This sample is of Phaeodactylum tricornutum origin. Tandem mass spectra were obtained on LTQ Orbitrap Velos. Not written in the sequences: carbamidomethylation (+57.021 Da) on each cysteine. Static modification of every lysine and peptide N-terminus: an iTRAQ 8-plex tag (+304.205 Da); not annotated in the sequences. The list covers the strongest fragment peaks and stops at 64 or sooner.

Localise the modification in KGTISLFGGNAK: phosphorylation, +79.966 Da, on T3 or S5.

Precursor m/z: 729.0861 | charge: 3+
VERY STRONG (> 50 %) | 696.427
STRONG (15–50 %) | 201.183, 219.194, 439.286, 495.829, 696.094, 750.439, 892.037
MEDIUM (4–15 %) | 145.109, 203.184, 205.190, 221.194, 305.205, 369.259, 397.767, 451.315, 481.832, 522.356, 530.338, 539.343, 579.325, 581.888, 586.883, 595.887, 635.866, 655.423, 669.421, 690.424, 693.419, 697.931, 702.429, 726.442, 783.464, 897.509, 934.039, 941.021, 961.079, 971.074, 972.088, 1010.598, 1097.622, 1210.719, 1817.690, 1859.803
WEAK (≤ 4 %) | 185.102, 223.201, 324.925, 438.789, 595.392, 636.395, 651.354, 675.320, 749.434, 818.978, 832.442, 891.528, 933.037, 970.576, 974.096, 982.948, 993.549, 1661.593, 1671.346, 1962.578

ion(s): y8 at 1097.622 and y9 at 1210.719 | fits: T3 | does not fit: S5. The location is T3: KGT[+79.9663]ISLFGGNAK.

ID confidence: very strong, 99%
What each peak is: 451.32 is y1; 522.36 is y2; 636.40 is y3; 693.42 is y4; 750.44 is y5; 897.51 is y6; 1010.60 is y7; 1097.62 is y8; 1210.72 is y9; 369.26 is b1++; 397.77 is b2++; 832.44 is b10++; 993.55 is y7-NH3; 439.29 is b3-H3PO4++; 495.83 is b4-H3PO4++; 539.34 is b5-H3PO4++; 579.33 is b5-H2O++; 595.89 is b6-H3PO4++; 635.87 is b6-H2O++; 669.42 is b7-H3PO4++; 697.93 is b8-H3PO4++; 726.44 is b9-H3PO4++; 783.46 is b10-H3PO4++; 818.98 is b11-H3PO4++; 696.43 is precursor-H3PO4+++